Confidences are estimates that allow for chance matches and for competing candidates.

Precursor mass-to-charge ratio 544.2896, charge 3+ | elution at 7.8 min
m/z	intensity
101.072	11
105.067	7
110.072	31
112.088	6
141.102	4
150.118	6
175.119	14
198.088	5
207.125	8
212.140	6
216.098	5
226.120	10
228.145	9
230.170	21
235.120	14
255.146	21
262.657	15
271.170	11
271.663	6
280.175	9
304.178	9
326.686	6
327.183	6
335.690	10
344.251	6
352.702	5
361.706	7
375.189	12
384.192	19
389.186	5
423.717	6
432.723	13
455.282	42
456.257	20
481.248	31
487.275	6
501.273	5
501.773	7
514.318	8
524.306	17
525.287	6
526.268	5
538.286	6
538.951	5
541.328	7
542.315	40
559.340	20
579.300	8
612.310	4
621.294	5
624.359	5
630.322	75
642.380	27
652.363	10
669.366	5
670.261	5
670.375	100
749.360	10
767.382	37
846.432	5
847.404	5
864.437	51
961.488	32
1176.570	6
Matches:
#1 (tmt)-PQSQPPHSSPSPR | 99%
PTMs: a TMT 6/10/11-plex tag on the N-terminus | Calculated monoisotopic mass: 1629.8426 Da | Backbone bonds with an ion: 8 of 12 | Measured neutral mass: 1629.847 Da | Residues whose order the peaks leave open: P1-Q2, P10-P12
Peak labels: 175.119 = y1 +R, 456.257 = y4 +PSP, 630.322 = y6 +SS, 767.382 = y7 +H, 384.192 = y7(2+), 864.437 = y8 +P, 432.723 = y8(2+), 961.488 = y9 +P, 481.248 = y9(2+), 1176.570 = y11 +SQ, 455.282 = b2 +(tmt)-PQ, 542.315 = b3 +S, 670.375 = b4 +Q, 501.273 = b7(2+) +PPH, 255.146 = y2-NH3, 526.268 = y5-NH3, 612.310 = y6-H2O, 375.189 = y7-H2O(2+), 847.404 = y8-NH3, 423.717 = y8-H2O(2+), 524.306 = b3-H2O, 525.287 = b3-NH3, 652.363 = b4-H2O, 579.300 = b9-H2O(2+), 514.318 = a3, 642.380 = a4, 538.286 = p-H2O(3+), 198.088 = internal-QS-H2O, 207.125 = internal-PH-CO, 216.098 = internal-QS, 226.120 = internal-QP, 235.120 = internal-PH, 101.072 = imm Q, 110.072 = imm H, 112.088 = imm R-NH3, 230.170 = intact tag

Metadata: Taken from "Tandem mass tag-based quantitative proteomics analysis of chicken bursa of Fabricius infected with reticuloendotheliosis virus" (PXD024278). The sample is from Gallus gallus. Sample details: strain: specific-pathogen-free chicken; material: bursa of Fabricius; fraction: 5. The proteins had been digested by trypsin. Instrument: Q Exactive Plus, HCD.